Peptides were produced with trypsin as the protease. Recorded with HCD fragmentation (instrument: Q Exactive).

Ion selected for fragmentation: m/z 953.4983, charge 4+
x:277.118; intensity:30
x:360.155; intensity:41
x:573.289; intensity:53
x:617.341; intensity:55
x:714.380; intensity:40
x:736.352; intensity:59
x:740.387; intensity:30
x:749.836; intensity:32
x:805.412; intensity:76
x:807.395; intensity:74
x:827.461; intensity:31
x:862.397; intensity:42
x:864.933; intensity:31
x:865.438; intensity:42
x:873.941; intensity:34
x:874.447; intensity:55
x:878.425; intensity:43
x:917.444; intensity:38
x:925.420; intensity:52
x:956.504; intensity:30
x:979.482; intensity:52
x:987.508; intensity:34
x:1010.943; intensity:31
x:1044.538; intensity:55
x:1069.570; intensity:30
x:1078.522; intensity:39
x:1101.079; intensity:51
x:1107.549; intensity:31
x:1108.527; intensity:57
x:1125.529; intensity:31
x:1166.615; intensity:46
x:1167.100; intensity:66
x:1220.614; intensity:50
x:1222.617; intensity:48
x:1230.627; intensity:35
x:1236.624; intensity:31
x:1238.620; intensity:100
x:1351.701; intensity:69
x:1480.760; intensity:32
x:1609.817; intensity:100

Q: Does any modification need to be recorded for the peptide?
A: No, nothing to report.

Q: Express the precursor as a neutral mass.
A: A neutral mass of 3809.964 Da follows from (m/z − 1.00728) × 4.

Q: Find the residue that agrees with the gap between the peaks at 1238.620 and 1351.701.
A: The spacing of 113.081 matches leucine or isoleucine (L/I), whose residue mass is 113.084.

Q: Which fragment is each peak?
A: 277.12 [b2], 573.29 [y5], 736.35 [y6], 740.39 [b12^2+], 805.41 [y14^2+], 807.40 [y7], 864.93 [y15-18^2+], 865.44 [y15-17^2+], 873.94 [y15^2+], 874.45 [y15^2+ M+1], 878.43 [y8], 979.48 [y9], 1044.54 [y18^2+], 1101.08 [y19^2+], 1108.53 [y10], 1125.53 [b9], 1166.62 [y20^2+], 1220.61 [b10-18], 1230.63 [y21^2+], 1236.62 [y11], 1238.62 [b10], 1351.70 [b11], 1609.82 [y14]

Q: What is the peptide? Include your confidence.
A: EFFDLRPYGLIQMLDLLHPIYKETAAYGHFGR
Confidence: 90%

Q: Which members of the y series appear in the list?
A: y5, y6, y7, y8, y9, y10, y11, y14, y15, y18, y19, y20 and y21.